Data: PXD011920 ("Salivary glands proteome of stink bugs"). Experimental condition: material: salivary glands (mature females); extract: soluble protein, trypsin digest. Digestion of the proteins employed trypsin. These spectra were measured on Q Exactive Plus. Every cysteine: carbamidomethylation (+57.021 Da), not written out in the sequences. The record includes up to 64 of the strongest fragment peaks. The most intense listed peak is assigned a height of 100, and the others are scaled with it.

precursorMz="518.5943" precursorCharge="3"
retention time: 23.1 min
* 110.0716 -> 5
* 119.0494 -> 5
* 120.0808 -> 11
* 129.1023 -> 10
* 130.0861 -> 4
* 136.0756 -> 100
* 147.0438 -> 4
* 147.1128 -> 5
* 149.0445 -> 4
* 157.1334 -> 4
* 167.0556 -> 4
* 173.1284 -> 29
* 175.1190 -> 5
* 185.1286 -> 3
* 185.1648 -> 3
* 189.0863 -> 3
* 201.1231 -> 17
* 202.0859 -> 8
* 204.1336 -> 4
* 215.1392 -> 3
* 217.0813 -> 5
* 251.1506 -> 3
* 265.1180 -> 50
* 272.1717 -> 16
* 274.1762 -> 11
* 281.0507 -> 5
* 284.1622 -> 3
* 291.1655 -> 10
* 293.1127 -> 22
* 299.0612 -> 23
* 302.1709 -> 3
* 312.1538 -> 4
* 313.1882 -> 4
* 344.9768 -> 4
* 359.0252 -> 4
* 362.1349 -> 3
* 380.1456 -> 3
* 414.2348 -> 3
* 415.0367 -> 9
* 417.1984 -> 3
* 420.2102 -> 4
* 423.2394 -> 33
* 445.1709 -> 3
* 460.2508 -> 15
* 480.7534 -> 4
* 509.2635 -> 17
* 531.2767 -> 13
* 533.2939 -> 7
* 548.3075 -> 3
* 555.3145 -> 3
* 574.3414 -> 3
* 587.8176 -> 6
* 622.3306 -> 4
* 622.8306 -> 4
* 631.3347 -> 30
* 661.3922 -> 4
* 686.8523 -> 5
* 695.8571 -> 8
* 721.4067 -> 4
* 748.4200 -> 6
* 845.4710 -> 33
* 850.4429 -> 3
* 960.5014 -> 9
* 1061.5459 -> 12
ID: no peptide assigned